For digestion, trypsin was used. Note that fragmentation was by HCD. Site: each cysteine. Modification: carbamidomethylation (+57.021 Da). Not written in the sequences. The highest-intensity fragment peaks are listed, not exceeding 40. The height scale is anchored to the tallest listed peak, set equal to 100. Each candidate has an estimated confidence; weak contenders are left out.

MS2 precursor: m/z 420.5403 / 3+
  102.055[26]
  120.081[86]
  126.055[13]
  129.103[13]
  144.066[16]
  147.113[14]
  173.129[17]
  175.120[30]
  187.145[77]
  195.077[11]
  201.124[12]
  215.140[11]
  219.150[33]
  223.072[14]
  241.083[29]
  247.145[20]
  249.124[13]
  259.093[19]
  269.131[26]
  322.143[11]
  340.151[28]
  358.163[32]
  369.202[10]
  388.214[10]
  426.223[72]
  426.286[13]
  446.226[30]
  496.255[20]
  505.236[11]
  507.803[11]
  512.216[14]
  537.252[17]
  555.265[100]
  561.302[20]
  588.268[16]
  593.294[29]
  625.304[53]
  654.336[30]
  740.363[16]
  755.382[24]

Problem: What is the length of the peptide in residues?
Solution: It contains 11 residues.

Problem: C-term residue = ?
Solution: The residue is arginine (R).

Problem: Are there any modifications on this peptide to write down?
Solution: Yes, modified as follows: acetylation on the N-terminus.

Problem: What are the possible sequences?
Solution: [Acetyl]-ESVFTVEGGHR
Probability: 99%

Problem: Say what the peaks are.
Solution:
immonium E: 102.055
immonium F: 120.081
a1+: 144.066
int. TV-CO: 173.129
y1+: 175.120
int. TV: 201.124
int. VF-CO: 219.150
b2-H2O+: 241.083
int. VF: 247.145
int. FT: 249.124
b2+: 259.093
y5-H2O++: 269.131
b3-H2O+: 340.151
b3+: 358.163
y3+: 369.202
y4+: 426.223
b4+: 505.236
y5-H2O+: 537.252
y5+: 555.265
b5-H2O+: 588.268
y6+: 654.336
y7+: 755.382

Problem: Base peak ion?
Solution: The ion y5+ gives the peak at m/z 555.265; it corresponds to the last 5 residues (EGGHR), charge 1+.

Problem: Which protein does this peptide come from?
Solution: Prohibitin-2 (PHB2, Q99623), residues 38 to 48.

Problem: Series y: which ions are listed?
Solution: y1, y3, y4, y5, y6 and y7.

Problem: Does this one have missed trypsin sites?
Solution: None were missed.